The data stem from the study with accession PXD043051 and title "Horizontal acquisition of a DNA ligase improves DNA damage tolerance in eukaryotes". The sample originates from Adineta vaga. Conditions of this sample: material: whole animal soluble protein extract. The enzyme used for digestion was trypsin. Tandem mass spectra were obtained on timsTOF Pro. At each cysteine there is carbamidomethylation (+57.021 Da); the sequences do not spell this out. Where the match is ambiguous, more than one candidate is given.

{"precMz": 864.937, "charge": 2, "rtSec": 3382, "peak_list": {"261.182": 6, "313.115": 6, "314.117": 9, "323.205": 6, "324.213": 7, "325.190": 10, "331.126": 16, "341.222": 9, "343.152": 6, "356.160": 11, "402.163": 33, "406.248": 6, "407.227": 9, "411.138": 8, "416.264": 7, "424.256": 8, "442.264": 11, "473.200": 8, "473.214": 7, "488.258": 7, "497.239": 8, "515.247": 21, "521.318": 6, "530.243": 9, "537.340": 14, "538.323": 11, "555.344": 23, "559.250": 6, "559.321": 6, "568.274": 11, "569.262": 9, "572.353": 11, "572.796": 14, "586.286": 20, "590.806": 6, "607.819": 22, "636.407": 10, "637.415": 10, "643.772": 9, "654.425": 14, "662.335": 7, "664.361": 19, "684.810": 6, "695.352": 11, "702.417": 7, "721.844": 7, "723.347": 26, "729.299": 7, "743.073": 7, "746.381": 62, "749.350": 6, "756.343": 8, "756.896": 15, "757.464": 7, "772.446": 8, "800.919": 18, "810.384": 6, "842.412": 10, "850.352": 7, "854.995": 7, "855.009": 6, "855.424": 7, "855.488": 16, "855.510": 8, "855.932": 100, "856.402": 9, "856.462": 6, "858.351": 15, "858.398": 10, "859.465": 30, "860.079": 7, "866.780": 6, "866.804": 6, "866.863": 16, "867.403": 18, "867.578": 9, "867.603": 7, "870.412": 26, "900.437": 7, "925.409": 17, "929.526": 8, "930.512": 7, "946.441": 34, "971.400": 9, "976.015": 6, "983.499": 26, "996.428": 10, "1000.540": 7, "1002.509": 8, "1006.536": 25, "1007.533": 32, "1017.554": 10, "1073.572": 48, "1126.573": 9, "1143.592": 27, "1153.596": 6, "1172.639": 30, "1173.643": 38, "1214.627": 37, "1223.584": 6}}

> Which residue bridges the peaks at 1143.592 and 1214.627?
Difference 71.035, in line with alanine (A) (residue mass 71.037).

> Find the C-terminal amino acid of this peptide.
Arginine [R].

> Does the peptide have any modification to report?
Nope.

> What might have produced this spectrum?
1) ESNAIAHFLSNEQLR: 98%

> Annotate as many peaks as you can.
416.26 = y3+, 746.38 = y6+, 859.47 = y7+, 1006.54 = y8+, 1143.59 = y9+, 1214.63 = y10+, 607.82 = y10++, 664.36 = y11++, 756.90 = y13++, 331.13 = b3+, 402.16 = b4+, 515.25 = b5+, 586.29 = b6+, 723.35 = b7+, 870.41 = b8+, 983.50 = b9+, 1126.57 = y9-NH3+, 313.12 = b3-H2O+, 497.24 = b5-H2O+, 568.27 = b6-H2O+, 569.26 = b6-NH3+, 695.35 = a7+, 855.93 = prec-H2O++, 1007.53 = y8+ 13C

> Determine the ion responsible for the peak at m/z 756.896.
The peak at m/z 756.896 is the ion y13++, which here means the last 13 residues (NAIAHFLSNEQLR), charge 2+.

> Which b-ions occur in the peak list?
b3, b4, b5, b6, b7, b8 and b9.

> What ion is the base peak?
The annotation at m/z 855.932 is prec-H2O++, which stands for the whole peptide after loss of water.